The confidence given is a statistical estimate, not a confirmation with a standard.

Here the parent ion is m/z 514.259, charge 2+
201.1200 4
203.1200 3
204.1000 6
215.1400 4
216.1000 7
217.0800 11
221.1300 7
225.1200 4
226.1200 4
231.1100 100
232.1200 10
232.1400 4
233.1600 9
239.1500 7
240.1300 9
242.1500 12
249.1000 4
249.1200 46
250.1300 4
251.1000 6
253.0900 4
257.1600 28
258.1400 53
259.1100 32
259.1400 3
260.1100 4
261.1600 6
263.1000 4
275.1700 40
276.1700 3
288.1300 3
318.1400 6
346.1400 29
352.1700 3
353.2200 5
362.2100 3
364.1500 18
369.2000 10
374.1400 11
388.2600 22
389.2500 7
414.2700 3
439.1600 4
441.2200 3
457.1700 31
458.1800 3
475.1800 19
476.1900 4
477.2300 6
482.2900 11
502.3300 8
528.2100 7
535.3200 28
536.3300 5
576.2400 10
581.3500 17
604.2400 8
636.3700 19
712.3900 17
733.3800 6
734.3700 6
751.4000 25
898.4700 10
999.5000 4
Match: EFDTFIQK (0.99)
Elemental formula: C48H70N10O15; Monoisotopic mass: 1026.5022 Da; Share of listed intensity explained: 50%; Backbone bonds with an ion: 6 of 7; Source protein: Vesicle-trafficking protein SEC22b (Sec22b, Q4KM74); Taxon: Rattus norvegicus; Precursor neutral mass: 1026.503 Da; Cleavage: one end was not made by the enzyme
Peaks accounted for: DT internal (217.0800), IQ internal (242.1500), a2 (249.1200), y2-H2O (257.1600), y2-NH3 (258.1400), b2-H2O (259.1100), FI internal (261.1600), FD internal (263.1000), y2 (275.1700), TFI internal (362.2100), a3 (364.1500), b3-H2O (374.1400), y3 (388.2600), y7-NH3++ (441.2200), b4-H2O (475.1800), y4 (535.3200), y5 (636.3700), y6-H2O (733.3800), y6-NH3 (734.3700), y6 (751.4000), y7 (898.4700)

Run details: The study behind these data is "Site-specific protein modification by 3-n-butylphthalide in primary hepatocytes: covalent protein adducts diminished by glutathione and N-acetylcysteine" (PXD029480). Species of origin: Rattus norvegicus. Primary rat hepatocyte proteins digested and analysed by LC-MS/MS on a Q Exactive HF-X to identify 3-OH-NBP-modified Cys, Lys and Ser sites. Enzyme: trypsin. Instrument for these spectra: Q Exactive HF-X.